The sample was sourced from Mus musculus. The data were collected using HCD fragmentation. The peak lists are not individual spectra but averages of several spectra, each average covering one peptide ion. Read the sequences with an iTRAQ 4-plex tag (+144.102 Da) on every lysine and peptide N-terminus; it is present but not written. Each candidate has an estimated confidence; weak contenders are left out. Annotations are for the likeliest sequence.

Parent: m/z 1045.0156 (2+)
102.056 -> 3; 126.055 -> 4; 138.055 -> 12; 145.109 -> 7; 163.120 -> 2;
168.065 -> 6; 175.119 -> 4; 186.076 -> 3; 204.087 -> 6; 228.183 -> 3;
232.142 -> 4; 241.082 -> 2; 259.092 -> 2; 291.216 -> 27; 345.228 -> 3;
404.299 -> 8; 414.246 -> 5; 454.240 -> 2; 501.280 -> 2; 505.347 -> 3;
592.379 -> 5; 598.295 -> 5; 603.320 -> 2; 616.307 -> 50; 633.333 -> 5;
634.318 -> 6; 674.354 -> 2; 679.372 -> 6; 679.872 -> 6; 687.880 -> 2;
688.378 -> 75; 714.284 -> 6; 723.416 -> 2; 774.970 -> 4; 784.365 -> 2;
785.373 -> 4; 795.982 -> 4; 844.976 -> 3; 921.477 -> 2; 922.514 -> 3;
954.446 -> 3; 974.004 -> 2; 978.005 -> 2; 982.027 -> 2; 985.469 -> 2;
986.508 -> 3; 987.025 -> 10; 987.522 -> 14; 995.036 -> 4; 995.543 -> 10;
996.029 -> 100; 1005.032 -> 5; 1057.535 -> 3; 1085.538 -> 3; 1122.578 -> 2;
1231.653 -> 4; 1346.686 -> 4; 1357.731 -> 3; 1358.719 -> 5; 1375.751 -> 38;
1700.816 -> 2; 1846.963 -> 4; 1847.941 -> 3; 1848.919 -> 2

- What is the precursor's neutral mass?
  (m/z − 1.00728) × 2 = 2088.017 Da.

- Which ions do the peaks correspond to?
  imm(E) at 102.056, tag ion at 145.109, b1 at 232.142, y1 at 291.216, b2 at 345.228, y2 at 404.299, b3-H3PO4 at 414.246, internal PRAE at 454.240, b4-H3PO4 at 501.280, y3 at 505.347, y4 at 592.379, b5-H3PO4 at 616.307, y11-H2O 2+ at 679.372, y11-H2O 2+ isotope at 679.872, y11 2+ at 688.378, b5 at 714.284, y5 at 723.416, y7 at 922.514, precursor-H3PO4 2+ at 996.029, y11-H2O at 1357.731, y11-NH3 at 1358.719, y11 at 1375.751

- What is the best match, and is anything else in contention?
  SLS[Phospho]SDPRAEQAMSTIK
Confidence: 90%
Runners-up: SLSS[Phospho]DPRAEQAMSTIK (prob. 5%)
The fragments leave the site open.

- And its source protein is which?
  Protein mono-ADP-ribosyltransferase PARP8 (Parp8, Q3UD82), residues 342 to 357.

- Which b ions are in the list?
  b1, b2 and b5.

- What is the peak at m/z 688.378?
  At m/z 688.378: y11 2+, corresponding to the last 11 residues (PRAEQAMSTIK), charge 2+.